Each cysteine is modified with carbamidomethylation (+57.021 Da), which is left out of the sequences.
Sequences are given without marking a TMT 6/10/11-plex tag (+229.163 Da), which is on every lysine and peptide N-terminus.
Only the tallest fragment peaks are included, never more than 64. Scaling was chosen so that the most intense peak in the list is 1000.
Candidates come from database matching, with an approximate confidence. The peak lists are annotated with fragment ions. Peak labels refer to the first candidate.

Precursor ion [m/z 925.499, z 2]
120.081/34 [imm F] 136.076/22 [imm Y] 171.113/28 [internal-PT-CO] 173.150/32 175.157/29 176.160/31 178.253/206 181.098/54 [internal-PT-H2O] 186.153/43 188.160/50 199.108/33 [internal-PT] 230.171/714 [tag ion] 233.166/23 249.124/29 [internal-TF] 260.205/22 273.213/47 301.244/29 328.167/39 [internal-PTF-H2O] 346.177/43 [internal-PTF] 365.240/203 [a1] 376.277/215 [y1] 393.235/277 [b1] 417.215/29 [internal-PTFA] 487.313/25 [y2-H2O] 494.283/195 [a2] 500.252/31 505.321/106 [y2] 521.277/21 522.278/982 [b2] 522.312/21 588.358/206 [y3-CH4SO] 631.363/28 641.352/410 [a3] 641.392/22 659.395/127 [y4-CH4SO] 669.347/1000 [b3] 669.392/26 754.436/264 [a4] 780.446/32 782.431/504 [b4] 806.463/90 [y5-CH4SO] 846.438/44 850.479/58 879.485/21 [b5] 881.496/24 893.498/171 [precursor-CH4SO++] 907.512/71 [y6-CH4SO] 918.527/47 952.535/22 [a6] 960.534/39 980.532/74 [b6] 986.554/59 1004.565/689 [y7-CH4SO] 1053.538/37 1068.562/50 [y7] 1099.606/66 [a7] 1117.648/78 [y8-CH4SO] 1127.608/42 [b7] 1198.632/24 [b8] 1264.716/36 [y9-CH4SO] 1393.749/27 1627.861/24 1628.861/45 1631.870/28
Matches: {"YEFIPTFAM[Oxidation]EK": "99%"}
Modified residues: oxidation on M9; Elemental formula: C82[13C]8H134N14[15N]2O23S; Monoisotopic mass: 1848.9738 Da; Bonds covered: 10 of 10; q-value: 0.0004; From protein: Peptidase T (pepT, B8G1J0); Position in protein: 382-392; Precursor neutral mass: 1848.983 Da

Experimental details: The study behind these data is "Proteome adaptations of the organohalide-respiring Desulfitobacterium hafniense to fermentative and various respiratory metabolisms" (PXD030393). The sample derives from Desulfitobacterium hafniense DCB-2. The sample: strain: DCB-2; material: cells; extract: OFF-Gel peptide fraction; fraction: 02. The peptides result from digestion with trypsin. Instrument: Orbitrap Fusion Lumos; fragmentation: HCD.